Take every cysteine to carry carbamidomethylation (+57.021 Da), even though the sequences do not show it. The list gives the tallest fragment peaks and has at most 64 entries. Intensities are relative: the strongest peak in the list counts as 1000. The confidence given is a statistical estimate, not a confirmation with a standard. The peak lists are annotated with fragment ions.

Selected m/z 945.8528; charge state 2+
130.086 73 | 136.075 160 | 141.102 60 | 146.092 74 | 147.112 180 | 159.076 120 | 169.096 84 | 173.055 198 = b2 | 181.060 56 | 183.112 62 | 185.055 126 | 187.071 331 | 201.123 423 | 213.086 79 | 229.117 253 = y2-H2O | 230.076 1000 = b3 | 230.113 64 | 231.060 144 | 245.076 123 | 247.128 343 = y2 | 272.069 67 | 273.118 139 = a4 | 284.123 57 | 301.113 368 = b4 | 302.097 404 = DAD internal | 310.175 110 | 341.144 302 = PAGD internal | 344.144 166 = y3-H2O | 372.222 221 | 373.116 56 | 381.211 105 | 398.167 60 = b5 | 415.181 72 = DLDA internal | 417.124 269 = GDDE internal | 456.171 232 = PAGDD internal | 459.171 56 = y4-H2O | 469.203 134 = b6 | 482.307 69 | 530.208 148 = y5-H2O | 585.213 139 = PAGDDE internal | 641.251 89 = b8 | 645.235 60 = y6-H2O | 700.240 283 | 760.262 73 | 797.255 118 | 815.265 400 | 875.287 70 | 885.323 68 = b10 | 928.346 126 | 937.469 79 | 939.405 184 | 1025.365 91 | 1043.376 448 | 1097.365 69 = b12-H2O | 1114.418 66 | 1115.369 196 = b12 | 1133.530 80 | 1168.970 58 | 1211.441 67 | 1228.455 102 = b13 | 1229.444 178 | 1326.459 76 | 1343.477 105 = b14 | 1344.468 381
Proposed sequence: DGGAPAGDDEDDLDADDLD [very high]
Chemical formula: C73H107N19O40
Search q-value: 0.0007
Protein's organism: Sparus aurata
Observed mass: 1889.691 Da
Specificity: one end was not made by the enzyme
Order not fixed by the main ion series: D1-G2, G7-D8, D9-E10, A15-D17, L18-D19

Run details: organism=Sparus aurata. Skin mucus diluted, solubilised with DTT/EDTA buffer, cleaned up with a 2D clean-up kit, SP3 preparation, trypsin/LysC digestion; nanoLC C18 (50 cm) on Q Exactive, positive DDA top-10 HCD. The protein sample was treated with trypsin for digestion. Acquired on Q Exactive.